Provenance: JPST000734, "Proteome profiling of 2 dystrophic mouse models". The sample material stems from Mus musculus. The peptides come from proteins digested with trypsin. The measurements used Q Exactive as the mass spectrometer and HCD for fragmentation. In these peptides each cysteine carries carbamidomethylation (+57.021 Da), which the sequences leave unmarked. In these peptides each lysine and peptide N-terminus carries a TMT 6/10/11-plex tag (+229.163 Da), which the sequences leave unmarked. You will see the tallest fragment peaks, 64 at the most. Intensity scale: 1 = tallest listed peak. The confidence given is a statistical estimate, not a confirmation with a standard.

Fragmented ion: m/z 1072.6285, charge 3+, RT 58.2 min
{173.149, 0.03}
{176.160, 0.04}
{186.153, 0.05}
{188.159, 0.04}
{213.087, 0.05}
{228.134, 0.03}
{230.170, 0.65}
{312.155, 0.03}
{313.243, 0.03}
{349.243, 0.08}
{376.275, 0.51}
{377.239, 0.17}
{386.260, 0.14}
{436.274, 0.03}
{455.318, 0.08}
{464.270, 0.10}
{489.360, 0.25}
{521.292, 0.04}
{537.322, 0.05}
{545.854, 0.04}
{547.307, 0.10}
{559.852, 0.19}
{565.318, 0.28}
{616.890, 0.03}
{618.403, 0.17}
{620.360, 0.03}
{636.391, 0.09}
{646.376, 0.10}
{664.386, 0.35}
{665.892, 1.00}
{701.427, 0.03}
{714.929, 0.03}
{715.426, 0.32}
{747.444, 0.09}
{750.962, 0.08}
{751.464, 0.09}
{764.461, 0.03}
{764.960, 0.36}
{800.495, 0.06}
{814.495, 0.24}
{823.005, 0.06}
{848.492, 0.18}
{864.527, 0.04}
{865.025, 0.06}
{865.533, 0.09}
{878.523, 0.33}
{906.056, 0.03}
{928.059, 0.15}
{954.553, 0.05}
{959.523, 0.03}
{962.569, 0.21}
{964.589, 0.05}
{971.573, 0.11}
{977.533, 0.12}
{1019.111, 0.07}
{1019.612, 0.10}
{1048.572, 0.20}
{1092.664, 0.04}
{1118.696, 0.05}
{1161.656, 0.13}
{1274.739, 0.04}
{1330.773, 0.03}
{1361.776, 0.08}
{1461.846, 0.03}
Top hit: FSTVPKPDVVVQVSILAETEEIK
Confidence: 99%
PTMs: only the fixed ones
Theoretical neutral mass: 3214.8673 Da
Intensity explained: 87%
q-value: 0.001
Source protein: Phosphorylase b kinase regulatory subunit alpha, skeletal muscle isoform (Phka1, P18826)
Location: 430-452
Species: Mus musculus
Precursor neutral mass: 3214.864 Da
Fragment matches:
{173.149, 0.03} "?"
{176.160, 0.04} "?"
{186.153, 0.05} "?"
{188.159, 0.04} "?"
{213.087, 0.05} "internal-PD"
{228.134, 0.03} "internal-VQ"
{230.170, 0.65} "cleaved tag"
{312.155, 0.03} "internal-PDV"
{313.243, 0.03} "?"
{349.243, 0.08} "a1"
{376.275, 0.51} "y1"
{377.239, 0.17} "b1"
{386.260, 0.14} "?"
{436.274, 0.03} "a2"
{455.318, 0.08} "internal-PK"
{464.270, 0.10} "b2"
{489.360, 0.25} "y2"
{521.292, 0.04} "?"
{537.322, 0.05} "a3"
{545.854, 0.04} "?"
{547.307, 0.10} "b3-H2O"
{559.852, 0.19} "b6^2"
{565.318, 0.28} "b3"
{616.890, 0.03} "?"
{618.403, 0.17} "y3"
{620.360, 0.03} "?"
{636.391, 0.09} "a4"
{646.376, 0.10} "b4-H2O"
{664.386, 0.35} "b4"
{665.892, 1.00} "b8^2"
{701.427, 0.03} "?"
{714.929, 0.03} "?"
{715.426, 0.32} "b9^2"
{747.444, 0.09} "y4"
{750.962, 0.08} "?"
{751.464, 0.09} "?"
{764.461, 0.03} "?"
{764.960, 0.36} "b10^2"
{800.495, 0.06} "?"
{814.495, 0.24} "b11^2"
{823.005, 0.06} "?"
{848.492, 0.18} "y5"
{864.527, 0.04} "?"
{865.025, 0.06} "?"
{865.533, 0.09} "internal-PKPDVV"
{878.523, 0.33} "b12^2"
{906.056, 0.03} "?"
{928.059, 0.15} "b13^2"
{954.553, 0.05} "?"
{959.523, 0.03} "y6-H2O"
{962.569, 0.21} "b14-H2O^2"
{964.589, 0.05} "?"
{971.573, 0.11} "b14^2"
{977.533, 0.12} "y6"
{1019.111, 0.07} "b15-H2O^2"
{1019.612, 0.10} "b15-H2O^2 M+1"
{1048.572, 0.20} "y7"
{1092.664, 0.04} "?"
{1118.696, 0.05} "b6"
{1161.656, 0.13} "y8"
{1274.739, 0.04} "y9"
{1330.773, 0.03} "b8"
{1361.776, 0.08} "y10"
{1461.846, 0.03} "?"